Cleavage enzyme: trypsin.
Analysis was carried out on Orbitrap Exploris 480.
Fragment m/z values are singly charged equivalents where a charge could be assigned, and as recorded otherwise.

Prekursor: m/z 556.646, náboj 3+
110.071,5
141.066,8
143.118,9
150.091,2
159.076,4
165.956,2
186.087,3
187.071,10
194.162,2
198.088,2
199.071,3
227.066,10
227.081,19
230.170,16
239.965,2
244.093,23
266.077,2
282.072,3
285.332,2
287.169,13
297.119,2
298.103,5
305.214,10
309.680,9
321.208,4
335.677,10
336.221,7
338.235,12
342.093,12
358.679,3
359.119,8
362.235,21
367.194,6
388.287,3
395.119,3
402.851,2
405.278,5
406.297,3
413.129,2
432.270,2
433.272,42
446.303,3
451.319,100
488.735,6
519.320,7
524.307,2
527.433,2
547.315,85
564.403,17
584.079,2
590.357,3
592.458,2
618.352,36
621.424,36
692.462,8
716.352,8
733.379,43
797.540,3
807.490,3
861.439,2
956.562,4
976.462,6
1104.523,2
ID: [TMTpro]-GANADQDAGIK[TMTpro]
Match confidence: secure, 99%
Modifications: a TMTpro tag on the N-terminus and a TMTpro tag on K11
Calculated monoisotopic mass: 1666.9135 Da
Intensity explained: 70%
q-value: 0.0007
Precursor neutral mass: 1666.916 Da
Stretches of unproven order: none
Matched peaks:
- internal AD-CO, 159.08
- internal AN, 186.09
- internal AD, 187.07
- internal DQ, 244.09
- cleaved tag, 305.21
- internal DQD, 359.12
- b1, 362.24
- a2, 405.28
- b2, 433.27
- y1, 451.32
- a3, 519.32
- b3, 547.32
- y2, 564.40
- a4, 590.36
- b4, 618.35
- y3, 621.42
- y4, 692.46
- b5-NH3, 716.35
- b5, 733.38
- y5, 807.49
- b6, 861.44
- b7, 976.46
- b9, 1104.52